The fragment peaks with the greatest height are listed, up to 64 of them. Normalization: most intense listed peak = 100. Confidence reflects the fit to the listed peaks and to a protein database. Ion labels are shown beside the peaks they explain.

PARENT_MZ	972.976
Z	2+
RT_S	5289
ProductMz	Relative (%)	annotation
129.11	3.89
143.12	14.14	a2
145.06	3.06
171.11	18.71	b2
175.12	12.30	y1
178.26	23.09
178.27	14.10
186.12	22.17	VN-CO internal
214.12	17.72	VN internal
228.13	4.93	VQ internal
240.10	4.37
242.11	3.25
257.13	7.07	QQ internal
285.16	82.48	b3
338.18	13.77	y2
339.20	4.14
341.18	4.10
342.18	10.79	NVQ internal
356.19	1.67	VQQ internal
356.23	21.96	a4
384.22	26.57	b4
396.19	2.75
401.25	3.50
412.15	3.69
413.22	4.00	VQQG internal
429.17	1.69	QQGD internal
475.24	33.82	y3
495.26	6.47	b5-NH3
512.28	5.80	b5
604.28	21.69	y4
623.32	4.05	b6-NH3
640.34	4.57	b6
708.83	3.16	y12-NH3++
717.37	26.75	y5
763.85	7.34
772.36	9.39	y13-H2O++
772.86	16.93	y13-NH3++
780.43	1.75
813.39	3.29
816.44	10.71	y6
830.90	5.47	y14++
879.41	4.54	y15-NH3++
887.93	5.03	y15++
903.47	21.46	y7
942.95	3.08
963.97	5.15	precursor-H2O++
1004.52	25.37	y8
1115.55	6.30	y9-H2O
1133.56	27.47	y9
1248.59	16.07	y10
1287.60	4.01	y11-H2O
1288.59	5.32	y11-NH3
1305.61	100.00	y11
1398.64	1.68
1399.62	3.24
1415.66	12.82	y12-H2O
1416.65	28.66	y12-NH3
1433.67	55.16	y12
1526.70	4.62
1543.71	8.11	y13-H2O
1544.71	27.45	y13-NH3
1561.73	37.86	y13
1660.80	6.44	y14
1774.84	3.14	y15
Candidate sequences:
- AVNVQQGDETSVLEHYR [0.99]
Mods: none | Cleavages seen: 15 of 16 | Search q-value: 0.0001 | From protein: Alpha-glucosidase protein (aglA, Q2KCC1) | Protein positions: 446-462 | Organism: Rhizobium etli | Precursor neutral mass: 1943.937 Da | Stretches of unproven order: A1-V2

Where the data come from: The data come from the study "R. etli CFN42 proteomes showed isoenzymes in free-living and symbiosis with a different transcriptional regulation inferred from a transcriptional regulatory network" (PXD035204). organism=Rhizobium etli CFN 42. The protease here was trypsin. The peptide ions were fragmented by HCD; the mass spectrometer was LTQ.